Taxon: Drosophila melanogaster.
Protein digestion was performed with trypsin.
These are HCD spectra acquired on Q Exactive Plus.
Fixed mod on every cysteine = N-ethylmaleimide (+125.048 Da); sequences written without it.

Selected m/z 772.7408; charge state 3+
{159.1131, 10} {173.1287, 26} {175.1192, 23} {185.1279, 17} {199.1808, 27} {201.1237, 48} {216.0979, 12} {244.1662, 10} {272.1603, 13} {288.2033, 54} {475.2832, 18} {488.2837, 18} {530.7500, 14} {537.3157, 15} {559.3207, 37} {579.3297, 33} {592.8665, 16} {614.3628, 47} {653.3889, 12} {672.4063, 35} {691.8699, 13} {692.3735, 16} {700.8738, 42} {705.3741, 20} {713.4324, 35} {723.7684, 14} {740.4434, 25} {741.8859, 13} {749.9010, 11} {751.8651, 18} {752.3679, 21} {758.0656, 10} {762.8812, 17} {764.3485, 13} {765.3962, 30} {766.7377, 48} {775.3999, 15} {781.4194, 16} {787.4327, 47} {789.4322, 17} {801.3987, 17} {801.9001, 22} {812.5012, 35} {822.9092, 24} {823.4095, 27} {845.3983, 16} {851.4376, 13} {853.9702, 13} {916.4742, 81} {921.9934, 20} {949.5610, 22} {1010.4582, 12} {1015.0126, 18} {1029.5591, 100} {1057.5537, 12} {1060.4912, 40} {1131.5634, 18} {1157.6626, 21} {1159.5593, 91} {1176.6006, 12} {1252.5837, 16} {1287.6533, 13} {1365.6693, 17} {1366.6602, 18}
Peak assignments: 175.1192: y1+ +R, 288.2033: y2+ +I, 488.2837: y4+ +AE, 559.3207: y5+ +A, 672.4063: y6+ +L, 787.4327: y7+ +D, 916.4742: y8+ +E, 1029.5591: y9+ +L, 1157.6626: y10+ +K, 579.3297: y10++, 845.3983: b7+, 1060.4912: b9+ +TN, 530.7500: b9++, 1159.5593: b10+ +V, 1287.6533: b11+ +K, 700.8738: b12++ +L, 765.3962: b13++ +E, 822.9092: b14++ +D, 1015.0126: b18++, 691.8699: b12-H2O++, 201.1237: a2+, 1131.5634: a10+, 766.7377: parent-H2O+++, 185.1279: int. LA, 216.0979: int. TN, 692.3735: b12-H2O++ M+1, 823.4095: b14++ M+1
Rank 1: EVTTREETNVKLEDLAAEIR, 99%
Modifications: none | Precursor error: +1.6 ppm | Source protein: histidine--tRNA ligase (HisRS, Q8IQX8) | Residues: 538-557 | Protein's organism: Drosophila melanogaster | Residues the ladder does not order: E1-E7, T8-N9, A17-E18